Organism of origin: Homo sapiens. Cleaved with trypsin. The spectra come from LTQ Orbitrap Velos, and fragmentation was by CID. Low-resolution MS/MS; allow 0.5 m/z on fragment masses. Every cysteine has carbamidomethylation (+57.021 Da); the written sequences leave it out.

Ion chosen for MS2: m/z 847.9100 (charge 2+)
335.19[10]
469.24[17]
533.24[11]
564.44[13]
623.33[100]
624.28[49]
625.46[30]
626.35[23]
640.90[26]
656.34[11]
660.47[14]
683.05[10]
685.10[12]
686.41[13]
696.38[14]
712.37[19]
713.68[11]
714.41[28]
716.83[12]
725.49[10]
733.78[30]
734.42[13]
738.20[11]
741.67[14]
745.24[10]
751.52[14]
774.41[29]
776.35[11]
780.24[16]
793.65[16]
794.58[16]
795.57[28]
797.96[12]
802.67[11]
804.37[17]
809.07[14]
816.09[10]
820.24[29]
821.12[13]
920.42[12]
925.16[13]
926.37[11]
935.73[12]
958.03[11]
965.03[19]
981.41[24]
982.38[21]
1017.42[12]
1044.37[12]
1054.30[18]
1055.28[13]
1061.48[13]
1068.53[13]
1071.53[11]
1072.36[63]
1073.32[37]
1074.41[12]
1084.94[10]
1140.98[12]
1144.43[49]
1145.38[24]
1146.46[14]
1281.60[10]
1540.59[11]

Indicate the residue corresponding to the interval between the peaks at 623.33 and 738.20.
The two peaks differ by 114.87; this matches aspartate (D), residue mass 115.03.

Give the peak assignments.
b5-H2O = 533.24; y5 = 623.33; y5 isotope = 624.28; y10(2+) or b11-H2O(2+) = 640.90; a6 = 686.41; b6-H2O = 696.38; b6 = 714.41; y12(2+) = 733.78; y6 = 738.20; y8 = 981.41; b9 = 1072.36; b9 isotope = 1073.32; y9 = 1144.43; y9 isotope = 1145.38; b13 = 1540.59

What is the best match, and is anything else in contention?
LDADK(+8)YENDPELEK(+8) (99%)

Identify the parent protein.
Acireductone dioxygenase (ADI1, Q9BV57), residues 41 to 54.

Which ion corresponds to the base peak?
The peak at m/z 623.33 is the ion y5, which here means the last 5 residues (PELEK), charge 1+.